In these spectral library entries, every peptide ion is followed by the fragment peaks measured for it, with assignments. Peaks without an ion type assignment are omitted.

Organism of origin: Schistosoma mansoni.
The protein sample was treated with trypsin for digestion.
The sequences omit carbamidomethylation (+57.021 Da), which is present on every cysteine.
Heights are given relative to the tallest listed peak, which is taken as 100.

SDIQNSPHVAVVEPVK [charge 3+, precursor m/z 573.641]
	129.102	67 [y1-H2O]
	147.113	64 [y1]
	169.133	20 [int. PV-CO]
	175.071	28 [a2]
	197.129	16 [int. PV]
	201.123	21 [int. DI-CO]
	203.066	36 [b2]
	229.118	12 [int. DI]
	235.119	25 [int. PH]
	242.150	18 [int. IQ]
	343.234	100 [y3]
	571.346	13 [y5]
	670.412	20 [y6]
	741.450	77 [y7]
	840.517	44 [y8]
	977.575	15 [y9]
	1074.628	37 [y10]
	1386.740	24 [y13-NH3]
Match probability: 99%

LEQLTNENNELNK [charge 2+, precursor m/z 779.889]
	129.102	29 [y1-H2O]
	130.086	9 [y1-NH3]
	147.113	17 [y1]
	214.155	14 [int. QL-CO]
	215.139	50 [a2]
	240.098	10 [int. EQ-H2O]
	242.150	8 [int. QL]
	243.134	48 [b2]
	244.093	9 [int. NE]
	258.109	10 [int. EQ]
	261.156	28 [y2]
	353.183	9 [b3-H2O]
	358.137	12 [int. NEN]
	371.193	68 [b3]
	374.240	20 [y3]
	503.284	15 [y4]
	617.325	10 [y5]
	731.370	24 [y6]
	860.414	27 [y7]
	974.452	43 [y8]
	1057.498	6 [y9-H2O]
	1058.472	21 [y9-NH3]
	1075.502	100 [y9]
	1171.563	9 [y10-NH3]
	1188.584	49 [y10]
	1299.619	18 [y11-NH3]
Match probability: 99%

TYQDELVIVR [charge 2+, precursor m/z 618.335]
	86.096	37 [imm L/I]
	101.071	40 [imm Q]
	102.055	5 [imm E]
	136.076	33 [imm Y]
	175.119	21 [y1]
	213.160	4 [int. LV]
	237.123	100 [a2]
	265.119	9 [b2]
	274.187	9 [y2]
	292.130	3 [int. YQ]
	358.161	5 [int. DEL]
	373.137	4 [int. QDE]
	387.272	26 [y3]
	457.230	3 [int. DELV]
	486.340	32 [y4]
	599.424	31 [y5]
	728.468	48 [y6]
	843.495	89 [y7]
	953.545	13 [y8-H2O]
	954.530	34 [y8-NH3]
	971.552	94 [y8]
	1134.607	3 [y9]
Match probability: 99%